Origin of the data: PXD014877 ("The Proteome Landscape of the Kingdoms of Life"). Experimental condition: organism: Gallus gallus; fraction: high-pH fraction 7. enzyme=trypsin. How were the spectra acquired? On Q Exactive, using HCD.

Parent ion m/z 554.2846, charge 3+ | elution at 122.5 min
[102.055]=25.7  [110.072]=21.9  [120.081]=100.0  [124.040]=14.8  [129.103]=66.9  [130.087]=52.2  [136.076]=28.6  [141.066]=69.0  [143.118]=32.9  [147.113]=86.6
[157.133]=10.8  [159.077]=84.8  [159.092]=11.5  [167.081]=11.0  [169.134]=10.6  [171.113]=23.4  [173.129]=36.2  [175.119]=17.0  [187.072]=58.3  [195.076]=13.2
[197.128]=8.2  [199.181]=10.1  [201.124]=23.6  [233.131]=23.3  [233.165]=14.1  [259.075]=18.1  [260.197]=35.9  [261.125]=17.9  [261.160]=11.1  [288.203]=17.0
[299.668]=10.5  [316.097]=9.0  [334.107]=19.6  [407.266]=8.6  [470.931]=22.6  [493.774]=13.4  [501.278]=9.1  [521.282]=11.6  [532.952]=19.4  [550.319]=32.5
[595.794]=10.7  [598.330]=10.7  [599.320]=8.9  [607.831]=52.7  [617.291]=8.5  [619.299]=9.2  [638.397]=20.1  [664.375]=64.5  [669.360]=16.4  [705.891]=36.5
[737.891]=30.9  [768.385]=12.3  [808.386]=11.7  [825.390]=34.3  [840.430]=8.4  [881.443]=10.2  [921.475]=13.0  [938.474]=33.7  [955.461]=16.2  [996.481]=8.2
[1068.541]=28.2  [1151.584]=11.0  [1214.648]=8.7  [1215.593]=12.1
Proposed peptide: GEM[Oxidation]LDLQH[Carbamidomethyl]GSLFLK
Certainty: 70%
Alternatives: n/a
Observed mass: 1659.832 Da
Peak identities: {"immonium F": 120.081, "y1": 147.113, "a2": 159.077, "y1-H2O": 129.103, "y11 2+": 664.375, "b2": 187.072, "y10 2+": 607.831, "y1-NH3": 130.087, "y12-CH4SO 2+": 705.891, "SL-CO internal": 173.129, "y2": 260.197, "y9 2+": 550.319, "y12 2+": 737.891, "immonium E": 102.055, "SL internal": 201.124, "M[Oxidation]L-CO internal": 233.131, "immonium H": 110.072, "b3": 334.107, "precursor-CH4SO 3+": 532.952, "M[Oxidation]L internal": 261.125, "LF-CO internal": 233.165, "y8 2+": 493.774, "LF internal": 261.160, "b3-H2O": 316.097, "y10-NH3 2+": 599.320, "y10": 1214.648, "y3": 407.266}